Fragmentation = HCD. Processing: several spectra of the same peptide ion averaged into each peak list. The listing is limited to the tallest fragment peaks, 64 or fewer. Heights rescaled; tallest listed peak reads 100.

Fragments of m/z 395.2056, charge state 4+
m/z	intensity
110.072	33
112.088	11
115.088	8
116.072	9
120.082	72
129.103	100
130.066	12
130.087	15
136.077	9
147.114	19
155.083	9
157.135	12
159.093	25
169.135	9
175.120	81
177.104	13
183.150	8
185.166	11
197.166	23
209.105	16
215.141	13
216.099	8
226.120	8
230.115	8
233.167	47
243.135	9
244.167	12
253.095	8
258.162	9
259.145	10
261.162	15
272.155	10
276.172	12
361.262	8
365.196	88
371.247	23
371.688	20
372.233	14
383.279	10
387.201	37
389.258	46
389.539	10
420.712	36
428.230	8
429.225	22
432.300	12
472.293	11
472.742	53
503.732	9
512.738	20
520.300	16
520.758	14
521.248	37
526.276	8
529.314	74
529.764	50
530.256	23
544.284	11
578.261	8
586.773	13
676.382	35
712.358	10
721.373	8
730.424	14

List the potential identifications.
KFLMNSQWRPDR - 99%

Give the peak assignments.
y5^2 365.196; y1 175.120; imm(F) 120.082; y7^2 472.742; y8^2 529.764; int FL-CO 233.167; b3 389.258; y8-NH3^2 521.248; y3 387.201; y6-NH3^2 420.712; imm(W) 159.093; y8^2 iso1 530.256; b3-H2O 371.247; y6^2 429.225; b4 520.300; int FL 261.162; y8-H2O^2 520.758; b3-NH3 372.233; y9-NH3^2 586.773; b2 276.172; imm(R-NH3) 112.088; b2-NH3 259.145; y5-NH3 712.358; y4^2 272.155; b2-H2O 258.162; b6 721.373; int SQ 216.099; y4-NH3 526.276; a3 361.262

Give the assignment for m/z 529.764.
m/z 529.764 = y8^2; the last 8 residues (NSQWRPDR), charge 2+.

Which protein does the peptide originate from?
Protoporphyrinogen IX dehydrogenase [quinone] (hemG, P0ACB4), residues 107 to 118.

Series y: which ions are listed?
y1, y3, y4, y5, y6, y7 and y8.

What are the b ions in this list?
b2, b3, b4 and b6.